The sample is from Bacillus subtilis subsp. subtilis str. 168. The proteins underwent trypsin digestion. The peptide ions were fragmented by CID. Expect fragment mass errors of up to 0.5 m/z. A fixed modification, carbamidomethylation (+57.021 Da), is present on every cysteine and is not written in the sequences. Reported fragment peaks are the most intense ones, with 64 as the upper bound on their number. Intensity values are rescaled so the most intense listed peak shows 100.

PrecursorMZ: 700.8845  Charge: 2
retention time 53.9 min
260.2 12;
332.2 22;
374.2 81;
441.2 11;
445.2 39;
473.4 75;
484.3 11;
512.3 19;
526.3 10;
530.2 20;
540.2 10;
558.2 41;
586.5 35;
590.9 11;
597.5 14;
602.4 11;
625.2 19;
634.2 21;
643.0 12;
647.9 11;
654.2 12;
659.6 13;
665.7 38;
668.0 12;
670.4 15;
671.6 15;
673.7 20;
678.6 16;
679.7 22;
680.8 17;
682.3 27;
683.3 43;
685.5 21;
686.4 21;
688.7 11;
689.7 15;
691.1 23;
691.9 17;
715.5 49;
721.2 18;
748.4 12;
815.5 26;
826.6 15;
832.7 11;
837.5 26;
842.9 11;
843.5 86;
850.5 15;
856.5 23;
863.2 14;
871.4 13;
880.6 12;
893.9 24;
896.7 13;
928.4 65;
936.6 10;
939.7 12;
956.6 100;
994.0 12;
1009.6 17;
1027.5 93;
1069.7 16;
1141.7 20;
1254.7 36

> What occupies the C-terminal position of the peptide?
K (lysine).

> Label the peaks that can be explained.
{"260.2": "y2", "374.2": "y3", "473.4": "y4", "586.5": "y5", "715.5": "y6", "843.5": "y7", "956.6": "y8", "1069.7": "y9", "332.2": "b3", "445.2": "b4", "558.2": "b5", "815.5": "b7", "928.4": "b8", "1027.5": "b9", "1141.7": "b10", "1254.7": "b11", "1009.6": "b9-H2O"}

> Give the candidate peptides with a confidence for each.
SDEILQELVNLK
Match probability: 99%

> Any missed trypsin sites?
None.